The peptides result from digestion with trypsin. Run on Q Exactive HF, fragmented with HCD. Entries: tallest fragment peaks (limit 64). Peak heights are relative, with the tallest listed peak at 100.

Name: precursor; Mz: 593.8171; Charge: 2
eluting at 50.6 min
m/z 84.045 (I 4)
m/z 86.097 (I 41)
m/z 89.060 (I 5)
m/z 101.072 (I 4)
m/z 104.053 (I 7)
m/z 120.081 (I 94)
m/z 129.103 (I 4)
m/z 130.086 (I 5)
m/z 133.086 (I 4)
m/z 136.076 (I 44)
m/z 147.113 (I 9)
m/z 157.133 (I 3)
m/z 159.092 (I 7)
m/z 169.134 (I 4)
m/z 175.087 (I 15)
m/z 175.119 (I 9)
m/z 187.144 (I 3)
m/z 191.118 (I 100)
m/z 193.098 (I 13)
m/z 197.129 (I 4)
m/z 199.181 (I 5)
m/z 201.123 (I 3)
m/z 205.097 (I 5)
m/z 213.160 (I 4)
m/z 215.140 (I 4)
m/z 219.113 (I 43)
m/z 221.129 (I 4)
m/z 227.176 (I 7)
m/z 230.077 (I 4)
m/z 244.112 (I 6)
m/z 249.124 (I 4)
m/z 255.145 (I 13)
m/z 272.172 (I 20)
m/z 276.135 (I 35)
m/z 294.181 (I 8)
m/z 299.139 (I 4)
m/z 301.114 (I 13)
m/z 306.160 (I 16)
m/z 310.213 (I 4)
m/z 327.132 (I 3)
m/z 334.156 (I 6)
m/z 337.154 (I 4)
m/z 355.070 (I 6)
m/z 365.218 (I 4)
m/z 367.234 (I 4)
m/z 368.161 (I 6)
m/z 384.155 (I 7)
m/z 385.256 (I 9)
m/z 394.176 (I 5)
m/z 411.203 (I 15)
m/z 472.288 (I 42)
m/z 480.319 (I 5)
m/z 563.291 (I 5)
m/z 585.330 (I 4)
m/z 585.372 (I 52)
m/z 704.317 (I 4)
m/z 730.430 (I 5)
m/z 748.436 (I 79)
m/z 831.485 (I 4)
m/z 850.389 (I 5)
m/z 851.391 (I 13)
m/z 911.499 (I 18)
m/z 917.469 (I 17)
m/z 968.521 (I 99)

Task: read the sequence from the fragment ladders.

Since the precursor at m/z 593.8171 has charge 2+, its neutral mass is 1185.620 Da.

y ions in order from the C-terminus, measured from water plus a proton (19.018):
y1 175.119: +156.101 = R
y2 272.172: +97.053 = P
y3 385.256: +113.084 = L/I
y4 472.288: +87.032 = S
y5 585.372: +113.084 = L/I
y6 748.436: +163.064 = Y
y7 911.499: +163.063 = Y
y8 968.521: +57.022 = G
Taking the last y ion from MH+ leaves 218.11 = a gap that could be A + F

Start at 1.007 (a proton) and follow the b series from the N-terminus:
b2 219.113: +218.106 = a gap that could be A + F
b3 276.135: +57.022 = G

Combined: <218.106>GYYLSLPR. These steps give only the mass of each gap. Leu and Ile weigh the same, so both are written L.

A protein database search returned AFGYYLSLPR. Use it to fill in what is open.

218.106: AF, 218.106 by calculation
Calculated mass 1185.618 Da; observed 1185.620 Da.

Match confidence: 99%
Interpreted peaks:
175.12	y1
272.17	y2
385.26	y3
472.29	y4
585.37	y5
748.44	y6
911.50	y7
968.52	y8
219.11	b2
276.14	b3
255.15	y2-NH3
730.43	y6-H2O
191.12	a2
201.12	internal LS
205.10	internal FG
299.14	internal YY-CO
327.13	internal YY
368.16	internal FGY
384.16	internal GYY
86.10	imm. L/I
120.08	imm. F
136.08	imm. Y